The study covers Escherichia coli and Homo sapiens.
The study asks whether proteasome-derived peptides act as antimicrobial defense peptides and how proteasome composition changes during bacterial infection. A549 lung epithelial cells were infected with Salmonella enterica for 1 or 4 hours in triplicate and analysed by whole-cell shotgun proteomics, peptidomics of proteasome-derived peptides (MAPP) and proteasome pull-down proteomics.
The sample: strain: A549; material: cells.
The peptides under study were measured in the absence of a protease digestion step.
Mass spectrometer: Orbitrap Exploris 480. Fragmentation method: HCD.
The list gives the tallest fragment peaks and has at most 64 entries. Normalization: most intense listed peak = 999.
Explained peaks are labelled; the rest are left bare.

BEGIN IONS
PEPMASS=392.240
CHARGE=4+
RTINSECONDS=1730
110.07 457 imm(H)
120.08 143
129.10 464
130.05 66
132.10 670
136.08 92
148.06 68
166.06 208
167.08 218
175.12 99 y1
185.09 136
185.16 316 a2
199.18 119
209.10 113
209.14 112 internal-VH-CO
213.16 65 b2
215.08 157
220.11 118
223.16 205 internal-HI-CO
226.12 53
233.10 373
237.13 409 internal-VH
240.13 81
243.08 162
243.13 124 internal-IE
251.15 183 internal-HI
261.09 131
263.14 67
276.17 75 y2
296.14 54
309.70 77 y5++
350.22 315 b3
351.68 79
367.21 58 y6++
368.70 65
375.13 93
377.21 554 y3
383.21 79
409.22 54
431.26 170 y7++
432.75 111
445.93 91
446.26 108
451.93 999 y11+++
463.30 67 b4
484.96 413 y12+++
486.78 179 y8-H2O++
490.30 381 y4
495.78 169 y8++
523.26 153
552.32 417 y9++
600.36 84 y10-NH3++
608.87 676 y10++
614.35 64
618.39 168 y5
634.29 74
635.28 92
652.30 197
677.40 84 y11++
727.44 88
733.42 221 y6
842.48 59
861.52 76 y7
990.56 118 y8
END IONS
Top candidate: IVHIIEKDKITTR, 0.99
PTMs: none | Molecular formula: C70H124N20O20 | Calculated monoisotopic mass: 1564.9301 Da | Share of listed intensity explained: 60% | From protein: Proteasome subunit beta type-3 (PSMB3, P49720) | Position in protein: 186-198 | Measured neutral mass: 1564.931 Da